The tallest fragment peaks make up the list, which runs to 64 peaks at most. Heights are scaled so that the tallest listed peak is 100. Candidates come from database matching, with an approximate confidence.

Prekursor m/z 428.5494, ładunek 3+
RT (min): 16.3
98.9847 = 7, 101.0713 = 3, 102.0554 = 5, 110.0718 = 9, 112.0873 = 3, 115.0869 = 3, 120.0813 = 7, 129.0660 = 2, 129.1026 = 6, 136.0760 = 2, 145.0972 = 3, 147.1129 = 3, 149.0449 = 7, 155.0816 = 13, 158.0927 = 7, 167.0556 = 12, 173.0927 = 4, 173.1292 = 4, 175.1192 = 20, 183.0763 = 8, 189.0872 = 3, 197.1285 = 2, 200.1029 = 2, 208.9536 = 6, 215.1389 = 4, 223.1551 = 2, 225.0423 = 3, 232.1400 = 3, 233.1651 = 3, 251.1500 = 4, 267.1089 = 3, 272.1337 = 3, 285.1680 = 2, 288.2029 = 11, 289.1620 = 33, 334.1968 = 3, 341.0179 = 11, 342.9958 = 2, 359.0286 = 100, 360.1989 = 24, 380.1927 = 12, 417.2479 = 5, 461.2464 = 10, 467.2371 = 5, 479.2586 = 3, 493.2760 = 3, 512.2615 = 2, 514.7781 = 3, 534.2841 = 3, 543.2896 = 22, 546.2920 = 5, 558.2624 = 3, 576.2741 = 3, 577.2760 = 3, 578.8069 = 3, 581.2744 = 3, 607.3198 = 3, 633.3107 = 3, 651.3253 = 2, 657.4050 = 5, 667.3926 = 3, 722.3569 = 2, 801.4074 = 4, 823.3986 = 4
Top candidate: LEHLGGTDTAGGR
How sure: firm
Modified residues: none
Precursor mass error: -0.2 ppm
Intensity explained: 32%
Cleavages seen: 9 of 12
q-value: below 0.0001
Protein match: Uncharacterized protein (FRAAL5545, Q0RED2)
Neutral mass: 1282.626 Da
Assignments:
98.9847 = 7 = unknown, 101.0713 = 3 = unknown, 102.0554 = 5 = immonium E, 110.0718 = 9 = immonium H, 112.0873 = 3 = immonium R-NH3, 115.0869 = 3 = unknown, 120.0813 = 7 = unknown, 129.0660 = 2 = unknown, 129.1026 = 6 = unknown, 136.0760 = 2 = unknown, 145.0972 = 3 = unknown, 147.1129 = 3 = unknown, 149.0449 = 7 = unknown, 155.0816 = 13 = unknown, 158.0927 = 7 = y1-NH3, 167.0556 = 12 = unknown, 173.0927 = 4 = unknown, 173.1292 = 4 = unknown, 175.1192 = 20 = y1, 183.0763 = 8 = unknown, 189.0872 = 3 = unknown, 197.1285 = 2 = unknown, 200.1029 = 2 = unknown, 208.9536 = 6 = unknown, 215.1389 = 4 = a2, 223.1551 = 2 = unknown, 225.0423 = 3 = unknown, 232.1400 = 3 = y2, 233.1651 = 3 = unknown, 251.1500 = 4 = unknown, 267.1089 = 3 = unknown, 272.1337 = 3 = y3-NH3, 285.1680 = 2 = unknown, 288.2029 = 11 = unknown, 289.1620 = 33 = y3, 334.1968 = 3 = unknown, 341.0179 = 11 = unknown, 342.9958 = 2 = unknown, 359.0286 = 100 = unknown, 360.1989 = 24 = y4, 380.1927 = 12 = b3, 417.2479 = 5 = unknown, 461.2464 = 10 = y5, 467.2371 = 5 = unknown, 479.2586 = 3 = unknown, 493.2760 = 3 = b4, 512.2615 = 2 = unknown, 514.7781 = 3 = unknown, 534.2841 = 3 = unknown, 543.2896 = 22 = unknown, 546.2920 = 5 = unknown, 558.2624 = 3 = y6-H2O, 576.2741 = 3 = y6, 577.2760 = 3 = unknown, 578.8069 = 3 = unknown, 581.2744 = 3 = unknown, 607.3198 = 3 = b6, 633.3107 = 3 = unknown, 651.3253 = 2 = unknown, 657.4050 = 5 = unknown, 667.3926 = 3 = unknown, 722.3569 = 2 = unknown, 801.4074 = 4 = unknown, 823.3986 = 4 = b8

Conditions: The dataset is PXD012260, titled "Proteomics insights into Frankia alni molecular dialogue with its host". organism=Frankia alni ACN14a. Conditions of this sample: strain: ACN14a. Protein digestion was performed with trypsin. The data come from Q Exactive.